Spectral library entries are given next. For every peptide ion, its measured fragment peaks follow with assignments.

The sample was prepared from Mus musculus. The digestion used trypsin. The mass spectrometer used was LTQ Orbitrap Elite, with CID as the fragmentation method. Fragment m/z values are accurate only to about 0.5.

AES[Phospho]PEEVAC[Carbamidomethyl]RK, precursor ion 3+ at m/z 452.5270
419.89,100 <precursor-H3PO4(3+)>
578.36,58 <y9(2+)>
440.59,42
494.91,33 <y8(2+)>
529.38,26 <y9-H3PO4(2+)>
414.10,15
432.54,12
441.26,11
443.44,10
201.01,10 <b2>
420.62,9
633.92,9 <y10-H2O(2+)>
579.23,8
538.92,8
585.40,8
569.46,8
317.20,7 <y5(2+)>
434.48,7
402.97,7
445.75,7
353.21,7
572.08,6
435.27,6
530.29,5
368.07,5 <b3>
442.54,5
642.90,5 <y10(2+)>
437.51,5
431.52,5
172.97,5
495.78,5
593.96,5
413.15,4
408.10,4
427.53,4
433.33,4
444.29,3
539.85,3
540.87,3
390.46,3
426.45,2
428.66,2
403.97,2
563.38,2
381.89,2 <y6(2+)>
436.41,2
572.73,2
405.30,2
276.11,2
439.48,2
643.83,2
518.35,2
534.18,2
429.28,2
387.12,2
634.99,2
570.25,2
155.01,2
620.92,2
379.67,2
410.36,2
576.97,2
425.18,1
625.23,1 <b6-H3PO4>
ID confidence: 99%